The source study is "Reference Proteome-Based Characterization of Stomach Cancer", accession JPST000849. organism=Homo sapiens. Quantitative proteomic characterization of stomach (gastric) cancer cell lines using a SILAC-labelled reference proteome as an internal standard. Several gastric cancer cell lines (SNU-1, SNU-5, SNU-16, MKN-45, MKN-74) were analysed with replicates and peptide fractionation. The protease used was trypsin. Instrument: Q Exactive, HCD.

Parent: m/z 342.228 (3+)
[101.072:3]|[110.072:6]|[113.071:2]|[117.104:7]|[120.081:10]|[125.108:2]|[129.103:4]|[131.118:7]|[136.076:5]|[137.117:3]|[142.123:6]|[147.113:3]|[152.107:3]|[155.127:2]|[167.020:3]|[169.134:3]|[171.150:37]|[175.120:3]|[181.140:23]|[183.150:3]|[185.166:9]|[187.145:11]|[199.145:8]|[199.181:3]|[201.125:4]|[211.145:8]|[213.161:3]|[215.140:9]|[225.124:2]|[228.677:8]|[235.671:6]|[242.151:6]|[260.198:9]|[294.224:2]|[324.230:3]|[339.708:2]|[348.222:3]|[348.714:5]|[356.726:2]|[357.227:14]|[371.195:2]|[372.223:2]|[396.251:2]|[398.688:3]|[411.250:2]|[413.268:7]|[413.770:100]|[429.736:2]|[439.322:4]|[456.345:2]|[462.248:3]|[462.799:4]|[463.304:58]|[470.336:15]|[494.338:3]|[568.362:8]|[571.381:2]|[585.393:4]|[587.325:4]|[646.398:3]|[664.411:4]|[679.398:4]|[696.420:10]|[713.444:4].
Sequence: VVLQELR(+6)R(+6) (almost certain, 99%)
Elemental formula: C32[13C]12H81N15O12
Bond coverage: 6 of 7
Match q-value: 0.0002
Precursor neutral mass: 1023.662 Da
Order not shown by the fragments: L6-R7
Annotated peaks: 101.072 is immonium Q, 171.150 is a2, 181.140 is y1, 185.166 is int(VL-CO), 199.145 is b2, 213.161 is int(VL), 228.677 is y3++, 242.151 is int(LQ), 348.222 is y5-H2O++, 348.714 is y5-NH3++, 357.227 is y5++, 371.195 is int(LQE), 413.770 is y6++, 439.322 is y3-NH3, 456.345 is y3, 463.304 is y7++, 568.362 is y4-NH3, 585.393 is y4, 664.411 is b6-H2O, 696.420 is y5-NH3, 713.444 is y5